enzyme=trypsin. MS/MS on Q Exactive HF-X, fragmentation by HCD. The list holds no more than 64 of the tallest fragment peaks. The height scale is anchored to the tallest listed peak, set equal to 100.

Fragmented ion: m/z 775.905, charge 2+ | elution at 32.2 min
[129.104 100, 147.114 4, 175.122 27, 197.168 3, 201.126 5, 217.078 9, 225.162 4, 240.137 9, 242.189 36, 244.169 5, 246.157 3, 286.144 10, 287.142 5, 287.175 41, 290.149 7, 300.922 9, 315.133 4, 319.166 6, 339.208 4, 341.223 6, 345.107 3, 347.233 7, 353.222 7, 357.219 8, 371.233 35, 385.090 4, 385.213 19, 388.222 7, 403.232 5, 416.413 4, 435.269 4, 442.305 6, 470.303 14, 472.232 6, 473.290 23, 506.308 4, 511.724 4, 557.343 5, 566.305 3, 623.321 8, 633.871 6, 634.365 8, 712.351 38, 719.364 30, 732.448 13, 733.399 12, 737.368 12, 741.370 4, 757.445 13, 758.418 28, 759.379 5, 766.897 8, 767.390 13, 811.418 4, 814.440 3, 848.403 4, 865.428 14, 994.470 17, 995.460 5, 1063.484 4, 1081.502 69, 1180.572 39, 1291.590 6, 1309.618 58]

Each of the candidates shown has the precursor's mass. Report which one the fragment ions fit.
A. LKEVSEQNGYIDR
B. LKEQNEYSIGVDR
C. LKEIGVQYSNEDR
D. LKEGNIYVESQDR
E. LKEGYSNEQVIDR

Option A. The matched b and y ions number 15 for A, 7 for B, 7 for C, 7 for D and 8 for E.

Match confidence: 99%
Interpreted peaks: 175.122 = y1, 290.149 = y2, 403.232 = y3, 566.305 = y4, 623.321 = y5, 737.368 = y6, 865.428 = y7, 994.470 = y8, 1081.502 = y9, 1180.572 = y10, 1309.618 = y11, 719.364 = y12^2+, 242.189 = b2, 371.233 = b3, 470.303 = b4, 814.440 = b7, 848.403 = y7-NH3, 1063.484 = y9-H2O, 225.162 = b2-NH3, 353.222 = b3-H2O, 442.305 = a4, 766.897 = precursor-H2O^2+, 767.390 = precursor-NH3^2+, 339.208 = int(KEV-H2O), 357.219 = int(KEV)